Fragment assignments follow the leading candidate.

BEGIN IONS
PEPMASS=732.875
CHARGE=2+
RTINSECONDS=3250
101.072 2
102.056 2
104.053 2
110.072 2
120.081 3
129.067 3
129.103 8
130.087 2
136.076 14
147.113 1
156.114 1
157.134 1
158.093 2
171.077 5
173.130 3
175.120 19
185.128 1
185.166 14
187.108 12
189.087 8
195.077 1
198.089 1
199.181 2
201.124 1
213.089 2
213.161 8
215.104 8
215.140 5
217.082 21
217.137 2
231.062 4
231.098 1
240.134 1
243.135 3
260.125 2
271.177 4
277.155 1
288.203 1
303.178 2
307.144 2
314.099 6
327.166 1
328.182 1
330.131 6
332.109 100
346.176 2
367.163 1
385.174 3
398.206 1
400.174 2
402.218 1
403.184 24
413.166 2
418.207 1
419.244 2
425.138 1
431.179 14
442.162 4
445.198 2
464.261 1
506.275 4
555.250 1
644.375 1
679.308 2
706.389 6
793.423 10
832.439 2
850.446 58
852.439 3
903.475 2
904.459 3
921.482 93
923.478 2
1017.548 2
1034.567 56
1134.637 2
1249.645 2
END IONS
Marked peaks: 175.120 is y1 | 288.203 is y2 | 419.244 is y3 | 506.275 is y4 | 706.389 is y6 | 793.423 is y7 | 850.446 is y8 | 921.482 is y9 | 1034.567 is y10 | 217.082 is b2 | 332.109 is b3 | 431.179 is b4 | 158.093 is y1-NH3 | 271.177 is y2-NH3 | 402.218 is y3-NH3 | 832.439 is y8-H2O | 903.475 is y9-H2O | 904.459 is y9-NH3 | 1017.548 is y10-NH3 | 314.099 is b3-H2O | 413.166 is b4-H2O | 189.087 is a2 | 403.184 is a4 | 101.072 is internal AG-CO | 129.067 is internal AG | 157.134 is internal IA-CO | 173.130 is internal SL-CO | 185.128 is internal IA | 185.166 is internal VI-CO | 187.108 is internal DV-CO | 201.124 is internal SL | 213.161 is internal VI | 215.104 is internal DV | 231.062 is internal DD | 330.131 is internal DDV | 104.053 is imm(M)
Candidate: TDDVIAGSSLSMIR
Estimated confidence: 0.99
Modifications: none; Monoisotopic mass: 1463.7290 Da; Matched intensity: 84%; Order taken from the database: T1-D2, S9-L10

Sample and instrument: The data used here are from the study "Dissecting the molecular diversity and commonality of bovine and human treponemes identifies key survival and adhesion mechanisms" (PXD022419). Recorded for this sample: material: cell pellet. Enzymatic digestion was performed using trypsin. What were the spectra measured on? Q Exactive.